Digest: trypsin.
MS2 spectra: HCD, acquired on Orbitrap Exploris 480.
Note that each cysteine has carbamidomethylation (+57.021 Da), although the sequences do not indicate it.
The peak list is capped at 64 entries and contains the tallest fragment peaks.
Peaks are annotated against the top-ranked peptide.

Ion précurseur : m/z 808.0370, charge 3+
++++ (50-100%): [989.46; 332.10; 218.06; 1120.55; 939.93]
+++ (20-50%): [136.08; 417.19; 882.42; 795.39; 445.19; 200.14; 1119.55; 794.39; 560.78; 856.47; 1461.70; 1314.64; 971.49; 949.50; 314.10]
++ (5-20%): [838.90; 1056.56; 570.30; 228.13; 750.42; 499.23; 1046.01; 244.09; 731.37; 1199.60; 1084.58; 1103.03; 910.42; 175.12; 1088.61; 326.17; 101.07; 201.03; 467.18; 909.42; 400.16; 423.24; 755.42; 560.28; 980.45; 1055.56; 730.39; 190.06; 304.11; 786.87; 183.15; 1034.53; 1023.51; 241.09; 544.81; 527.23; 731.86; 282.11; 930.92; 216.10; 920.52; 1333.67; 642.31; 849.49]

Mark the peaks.
  175.12 y1+ +R
  423.24 y3+ +FT
  570.30 y4+ +F
  755.42 y6+ +GK
  856.47 y7+ +T
  971.49 y8+ +D
  1084.58 y9+ +L
  1199.60 y10+ +D
  1314.64 y11+ +D
  1461.70 y12+ +F
  795.39 y13++ +Q
  838.90 y14++ +S
  882.42 y15++ +S
  939.93 y16++ +D
  989.46 y17++ +V
  1046.01 y18++ +I
  1103.03 y19++ +N
  218.06 b2+ +GC
  332.10 b3+ +N
  445.19 b4+ +I
  786.87 y13-NH3++
  930.92 y16-H2O++
  980.45 y17-H2O++
  527.23 b5-NH3+
  190.06 a2+
  304.11 a3+
  417.19 a4+
  200.14 NI-CO internal
  216.10 SQ internal
  228.13 NI internal
  101.07 imm Q

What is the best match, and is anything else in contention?
- GCNIVDSSQFDDLDTGKFFTR - secure
Likely interfering peptide: DPSINVIHTINEPAAVGAYQALK (3+, m/z 807.76): y7+ 750.42, y9+ 920.52, y11+ 1088.61, b12+ 1333.67